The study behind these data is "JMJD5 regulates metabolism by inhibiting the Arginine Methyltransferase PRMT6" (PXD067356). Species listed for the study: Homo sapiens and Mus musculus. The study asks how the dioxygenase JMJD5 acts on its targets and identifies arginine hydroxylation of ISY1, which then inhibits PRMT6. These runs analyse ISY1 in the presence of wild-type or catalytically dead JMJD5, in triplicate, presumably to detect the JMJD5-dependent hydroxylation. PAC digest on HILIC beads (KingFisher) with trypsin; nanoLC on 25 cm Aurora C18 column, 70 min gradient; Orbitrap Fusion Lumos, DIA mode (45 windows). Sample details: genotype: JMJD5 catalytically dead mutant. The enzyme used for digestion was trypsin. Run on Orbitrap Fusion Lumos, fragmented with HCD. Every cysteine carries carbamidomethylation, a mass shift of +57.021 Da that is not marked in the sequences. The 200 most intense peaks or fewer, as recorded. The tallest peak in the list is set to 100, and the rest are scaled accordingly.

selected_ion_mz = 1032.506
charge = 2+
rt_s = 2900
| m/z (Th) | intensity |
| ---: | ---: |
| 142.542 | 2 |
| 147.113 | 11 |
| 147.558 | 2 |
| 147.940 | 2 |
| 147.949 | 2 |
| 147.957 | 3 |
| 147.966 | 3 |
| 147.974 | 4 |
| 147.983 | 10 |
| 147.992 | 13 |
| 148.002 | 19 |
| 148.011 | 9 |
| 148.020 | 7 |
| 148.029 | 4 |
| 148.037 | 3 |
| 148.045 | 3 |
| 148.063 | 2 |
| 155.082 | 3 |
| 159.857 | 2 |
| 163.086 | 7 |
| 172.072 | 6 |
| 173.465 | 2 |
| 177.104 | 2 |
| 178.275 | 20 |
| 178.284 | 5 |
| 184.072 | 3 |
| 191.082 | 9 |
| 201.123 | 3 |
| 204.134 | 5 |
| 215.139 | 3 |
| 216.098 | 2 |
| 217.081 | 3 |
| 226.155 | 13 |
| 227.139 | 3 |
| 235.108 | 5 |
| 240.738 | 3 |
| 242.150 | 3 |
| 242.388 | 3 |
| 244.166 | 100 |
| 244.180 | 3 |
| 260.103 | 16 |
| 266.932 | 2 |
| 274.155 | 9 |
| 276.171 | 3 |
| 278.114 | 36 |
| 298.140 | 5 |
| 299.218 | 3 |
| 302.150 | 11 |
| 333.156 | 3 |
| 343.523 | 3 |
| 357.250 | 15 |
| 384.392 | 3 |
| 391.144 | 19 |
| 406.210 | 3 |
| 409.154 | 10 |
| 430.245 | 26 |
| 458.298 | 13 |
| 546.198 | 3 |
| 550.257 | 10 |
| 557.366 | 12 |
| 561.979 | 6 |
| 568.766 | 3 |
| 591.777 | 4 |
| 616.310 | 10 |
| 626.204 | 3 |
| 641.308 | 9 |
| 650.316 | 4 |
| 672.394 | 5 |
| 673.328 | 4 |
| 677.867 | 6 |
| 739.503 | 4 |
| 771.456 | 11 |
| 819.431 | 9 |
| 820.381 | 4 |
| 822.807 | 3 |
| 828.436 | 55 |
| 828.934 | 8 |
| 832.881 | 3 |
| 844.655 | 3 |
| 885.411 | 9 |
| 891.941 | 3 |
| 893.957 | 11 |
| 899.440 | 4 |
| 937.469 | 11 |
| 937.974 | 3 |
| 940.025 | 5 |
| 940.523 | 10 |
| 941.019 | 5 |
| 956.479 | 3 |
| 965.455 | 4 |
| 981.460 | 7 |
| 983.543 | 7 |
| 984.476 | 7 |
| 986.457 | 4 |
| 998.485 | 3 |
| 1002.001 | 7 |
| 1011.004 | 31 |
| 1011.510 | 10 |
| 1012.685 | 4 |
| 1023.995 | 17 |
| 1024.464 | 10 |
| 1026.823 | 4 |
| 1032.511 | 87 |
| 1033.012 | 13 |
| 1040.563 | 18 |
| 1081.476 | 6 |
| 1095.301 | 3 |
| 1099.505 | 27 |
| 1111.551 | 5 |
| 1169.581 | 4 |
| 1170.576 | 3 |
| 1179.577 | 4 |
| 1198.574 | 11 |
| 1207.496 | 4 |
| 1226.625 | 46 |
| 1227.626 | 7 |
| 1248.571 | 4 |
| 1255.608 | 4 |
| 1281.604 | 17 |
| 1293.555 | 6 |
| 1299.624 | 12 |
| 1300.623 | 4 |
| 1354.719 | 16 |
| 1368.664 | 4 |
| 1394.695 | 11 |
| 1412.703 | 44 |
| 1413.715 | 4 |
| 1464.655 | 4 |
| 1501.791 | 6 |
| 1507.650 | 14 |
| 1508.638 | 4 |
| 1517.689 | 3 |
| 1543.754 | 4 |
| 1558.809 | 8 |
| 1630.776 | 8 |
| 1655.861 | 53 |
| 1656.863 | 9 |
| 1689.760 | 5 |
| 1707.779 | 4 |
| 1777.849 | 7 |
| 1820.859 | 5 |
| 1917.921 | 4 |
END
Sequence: (+43.01)-FSMPGFKGEGPDVDVTLPK
Conf.: more likely than not, 80%
Observed mass: 2062.997 Da
Assignments: y1+ (147.113), PG internal (155.082), a1+ (163.086), b1+ (191.082), VT internal (201.123), TL internal (215.139), y2-H2O+ (226.155), y2-NH3+ (227.139), y2+ (244.166), b2-H2O+ (260.103), FK internal (276.171), b2+ (278.114), PGF internal (302.150), y3+ (357.250), b3-H2O+ (391.144), b3+ (409.154), PGFK internal (430.245), y4+ (458.298), y5+ (557.366), PGFKGE internal (616.310), y6+ (672.394), y13++ (677.867), y7+ (771.456), y16-H2O++ (819.431), b7-H2O+ (820.381), y16++ (828.436), y16++ 13C (828.934), y17++ (893.957), y18++ (937.469), y18++ 13C (937.974), y9+ (983.543), prec-NH3++ (1023.995), b9+ (1024.464), prec++ (1032.511), prec++ 13C (1033.012), y10+ (1040.563), b10+ (1081.476), y12+ (1226.625), y12+ 13C (1227.626), b12+ (1293.555), y13+ (1354.719), y14+ (1501.791), b14+ (1507.650), y15+ (1558.809), y16+ (1655.861), y16+ 13C (1656.863), b16-H2O+ (1689.760), b16+ (1707.779), b17+ (1820.859), b18+ (1917.921)